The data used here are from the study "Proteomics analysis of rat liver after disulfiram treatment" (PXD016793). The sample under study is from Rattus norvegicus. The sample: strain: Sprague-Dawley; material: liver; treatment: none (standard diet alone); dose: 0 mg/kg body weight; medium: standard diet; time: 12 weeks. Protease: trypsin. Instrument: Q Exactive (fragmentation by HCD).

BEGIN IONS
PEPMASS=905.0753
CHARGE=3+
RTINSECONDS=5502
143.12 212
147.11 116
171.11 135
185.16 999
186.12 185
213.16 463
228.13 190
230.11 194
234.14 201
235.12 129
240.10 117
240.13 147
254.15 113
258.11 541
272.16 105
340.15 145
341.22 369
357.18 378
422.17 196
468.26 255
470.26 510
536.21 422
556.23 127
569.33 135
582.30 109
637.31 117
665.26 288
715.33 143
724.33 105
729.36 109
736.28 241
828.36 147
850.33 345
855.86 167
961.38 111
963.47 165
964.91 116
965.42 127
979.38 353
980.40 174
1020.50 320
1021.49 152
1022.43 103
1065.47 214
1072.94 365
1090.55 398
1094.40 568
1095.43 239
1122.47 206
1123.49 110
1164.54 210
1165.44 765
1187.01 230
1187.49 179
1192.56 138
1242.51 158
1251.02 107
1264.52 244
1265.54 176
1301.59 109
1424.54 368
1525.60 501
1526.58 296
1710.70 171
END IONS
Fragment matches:
143.12: internal VA-CO
147.11: y(1)+
171.11: internal VA
185.16: a(2)+
213.16: b(2)+
228.13: internal VQ
230.11: internal QE-CO
240.10: internal QE-H2O
258.11: internal QE
341.22: b(3)+
357.18: internal VQE
422.17: y(3)+
470.26: b(4)+
536.21: y(4)+
569.33: b(5)+
665.26: y(5)+
736.28: y(6)+
850.33: y(7)+
855.86: y(14)++
961.38: y(8)-H2O+
964.91: y(16)++
979.38: y(8)+
1022.43: y(17)++
1072.94: y(18)++
1094.40: y(9)+
1122.47: y(19)++
1165.44: y(10)+
1187.01: y(20)++
1242.51: y(21)-NH3++
1251.02: y(21)++
1264.52: y(11)+
1424.54: y(12)+
1525.60: y(13)+
1710.70: y(14)+
Proposed sequence: LVQEVTDFAK(cam)TC(cam)VADENAENC(cam)DK, highly likely, 90%
PTMs: carbamidomethylation on K10, carbamidomethylation on C12 and carbamidomethylation on C21; Chemical formula: C111H177N31O44S2; Calculated monoisotopic mass: 2712.2007 Da; Error: +1.2 ppm; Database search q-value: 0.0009; Protein match: Albumin (Alb, P02770); Location: 66-88; Organism: Rattus norvegicus; Order not fixed by the main ion series: L1-V2, F8-A9, C21-D22